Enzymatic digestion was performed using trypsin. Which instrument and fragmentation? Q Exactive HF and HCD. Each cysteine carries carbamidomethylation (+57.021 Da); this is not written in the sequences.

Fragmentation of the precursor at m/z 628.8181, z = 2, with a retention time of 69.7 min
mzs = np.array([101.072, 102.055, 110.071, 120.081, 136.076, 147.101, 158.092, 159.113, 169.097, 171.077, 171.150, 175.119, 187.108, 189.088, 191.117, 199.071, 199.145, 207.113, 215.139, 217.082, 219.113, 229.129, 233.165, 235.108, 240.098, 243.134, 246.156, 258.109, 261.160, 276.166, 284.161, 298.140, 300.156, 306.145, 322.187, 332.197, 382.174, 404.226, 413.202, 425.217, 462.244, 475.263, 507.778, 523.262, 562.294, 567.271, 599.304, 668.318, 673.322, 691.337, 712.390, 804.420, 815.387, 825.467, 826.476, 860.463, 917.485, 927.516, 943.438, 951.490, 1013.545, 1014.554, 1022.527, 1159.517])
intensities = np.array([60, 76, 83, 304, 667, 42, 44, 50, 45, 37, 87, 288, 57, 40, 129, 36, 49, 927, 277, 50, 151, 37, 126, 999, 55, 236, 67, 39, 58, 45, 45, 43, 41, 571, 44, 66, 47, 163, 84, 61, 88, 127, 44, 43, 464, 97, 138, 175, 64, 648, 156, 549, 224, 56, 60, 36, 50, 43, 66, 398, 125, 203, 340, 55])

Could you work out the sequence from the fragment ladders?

The precursor at m/z 628.8181 with charge 2+ has a neutral mass of 1255.622 Da.

y-ion ladder, read starting at the C-terminus, from H2O plus a proton (19.018):
y1 175.119: +156.101 = R
y2 246.156: +71.037 = A
y4 404.226: +158.070 = a gap consistent with A + S, or G + T
y5 475.263: +71.037 = A
y6 562.294: +87.031 = S
y7 691.337: +129.043 = E
y8 804.420: +113.083 = L/I
y9 951.490: +147.070 = F
y10 1022.527: +71.037 = A
From the final y ion to the full peptide (MH+): 234.10 = a gap consistent with A + Y, or F + S, or H + P

The b ions, taken from the N-terminus, build up from a proton (1.007):
b2 235.108: +234.101 = a gap consistent with A + Y, or F + S, or H + P
b3 306.145: +71.037 = A

Combined: [234.101 Da]AFLESA[158.070 Da]AR. These steps give only the mass of each gap. Read L as L or I.

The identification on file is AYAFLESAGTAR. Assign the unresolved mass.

AY accounts for the 234.101 gap (calc. 234.100).
GT accounts for the 158.070 gap (calc. 158.069).
Whole peptide: calculated 1255.620 Da, measured 1255.622.

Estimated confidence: 0.99
Ions assigned: 175.119 y1; 246.156 y2; 404.226 y4; 475.263 y5; 562.294 y6; 691.337 y7; 804.420 y8; 951.490 y9; 1022.527 y10; 235.108 b2; 306.145 b3; 158.092 y1-NH3; 229.129 y2-NH3; 673.322 y7-H2O; 207.113 a2; 189.088 int ES-CO; 191.117 int AF-CO; 199.071 int ES-H2O; 217.082 int ES; 219.113 int AF; 233.165 int FL-CO; 261.160 int FL; 332.197 int AFL; 382.174 int YAF; 102.055 imm. E; 120.081 imm. F; 136.076 imm. Y
Likely also present: LESTIIHWTR (2+, m/z 628.34): 243.134 b2; 276.166 y2; 462.244 y3; 599.304 y4; 712.390 y5; 825.467 y6